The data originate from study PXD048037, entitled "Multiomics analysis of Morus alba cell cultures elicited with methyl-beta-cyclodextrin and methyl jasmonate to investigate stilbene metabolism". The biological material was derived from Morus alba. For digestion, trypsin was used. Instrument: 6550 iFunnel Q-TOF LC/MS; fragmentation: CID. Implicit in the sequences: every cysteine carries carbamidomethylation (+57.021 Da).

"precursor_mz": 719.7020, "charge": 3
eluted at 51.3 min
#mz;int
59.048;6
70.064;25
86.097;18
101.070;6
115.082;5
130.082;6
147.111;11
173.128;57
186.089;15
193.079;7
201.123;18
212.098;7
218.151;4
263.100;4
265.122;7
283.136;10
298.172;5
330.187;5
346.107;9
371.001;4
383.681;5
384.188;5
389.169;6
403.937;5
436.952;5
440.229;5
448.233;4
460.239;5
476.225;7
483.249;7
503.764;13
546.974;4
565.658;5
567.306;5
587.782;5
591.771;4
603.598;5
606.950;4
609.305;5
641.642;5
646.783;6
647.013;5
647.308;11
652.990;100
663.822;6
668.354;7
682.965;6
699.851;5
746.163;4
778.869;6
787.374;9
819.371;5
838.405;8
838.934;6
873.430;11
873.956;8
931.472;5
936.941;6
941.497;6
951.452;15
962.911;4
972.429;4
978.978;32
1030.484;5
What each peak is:
147.111  y1
218.151  y2
384.188  y8^2
951.452  y10
476.225  y10^2
787.374  y15^2
873.430  y17^2
978.978  y19^2
652.990  y19^3
201.123  b2
298.172  b3
483.249  b5
941.497  b9
778.869  y15-17^2
173.128  a2
283.136  internal PNA
70.064  immonium P
86.097  immonium L/I
101.070  immonium Q
ID: SLPNATIMIHQPSGGYSGQAK
Confidence in the match: 0.90
Modified residues: none | Precursor mass error: +7.3 ppm | Bonds covered: 10 of 20 | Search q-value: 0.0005 | From protein: ATP-dependent Clp protease proteolytic subunit (L484_018097, W9QVJ2)